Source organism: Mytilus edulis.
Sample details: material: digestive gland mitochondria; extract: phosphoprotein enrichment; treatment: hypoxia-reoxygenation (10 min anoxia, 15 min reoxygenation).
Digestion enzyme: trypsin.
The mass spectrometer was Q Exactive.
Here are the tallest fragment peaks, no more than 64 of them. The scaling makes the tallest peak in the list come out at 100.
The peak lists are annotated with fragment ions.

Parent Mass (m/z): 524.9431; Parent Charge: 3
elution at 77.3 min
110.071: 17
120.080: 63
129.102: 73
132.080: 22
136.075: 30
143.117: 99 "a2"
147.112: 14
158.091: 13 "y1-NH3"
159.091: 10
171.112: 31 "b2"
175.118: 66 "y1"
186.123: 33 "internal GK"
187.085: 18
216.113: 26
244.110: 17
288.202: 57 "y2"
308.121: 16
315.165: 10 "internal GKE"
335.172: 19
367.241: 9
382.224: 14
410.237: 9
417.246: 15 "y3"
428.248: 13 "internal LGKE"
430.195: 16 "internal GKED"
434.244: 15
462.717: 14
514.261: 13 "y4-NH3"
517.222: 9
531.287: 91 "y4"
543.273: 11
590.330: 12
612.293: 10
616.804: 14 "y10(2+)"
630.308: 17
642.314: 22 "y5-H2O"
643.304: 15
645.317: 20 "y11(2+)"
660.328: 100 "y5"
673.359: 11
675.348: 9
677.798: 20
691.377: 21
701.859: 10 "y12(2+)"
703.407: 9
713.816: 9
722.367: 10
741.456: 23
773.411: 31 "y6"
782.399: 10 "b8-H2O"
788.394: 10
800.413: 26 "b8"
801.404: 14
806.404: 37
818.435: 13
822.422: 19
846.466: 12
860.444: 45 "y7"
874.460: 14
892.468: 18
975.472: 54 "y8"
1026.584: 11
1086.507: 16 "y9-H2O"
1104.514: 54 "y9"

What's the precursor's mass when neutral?
It comes to 1571.807 Da, via (m/z − 1.00728) × 3.

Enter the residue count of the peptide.
Peptide length = 14 residues.

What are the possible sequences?
GLLGKEDSLENEIR
Match confidence: high

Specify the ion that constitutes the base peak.
The peak at m/z 660.328 is assigned to y5, which represents the last 5 residues (ENEIR), charge 1+.